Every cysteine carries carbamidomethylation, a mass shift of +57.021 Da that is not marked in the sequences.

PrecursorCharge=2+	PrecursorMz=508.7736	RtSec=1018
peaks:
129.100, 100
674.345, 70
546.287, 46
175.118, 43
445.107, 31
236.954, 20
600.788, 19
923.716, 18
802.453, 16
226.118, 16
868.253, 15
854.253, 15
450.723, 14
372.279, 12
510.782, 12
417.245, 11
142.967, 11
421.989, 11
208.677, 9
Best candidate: VDKQEIER
Conf.: 0.99
Next best: n/a
Modifications: none
Monoisotopic mass: 1015.5298 Da
Precursor error: +2.8 ppm
Matched intensity: 38%
Bond coverage: 4 of 7
Observed mass: 1015.533 Da
Ions assigned: y1+ = 175.118, y3+ = 417.245, y7-NH3++ = 450.723, y4+ = 546.287, y5+ = 674.345

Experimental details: Sample conditions: material: cell pellet. Digest: trypsin. Note that the instrument was Q Exactive.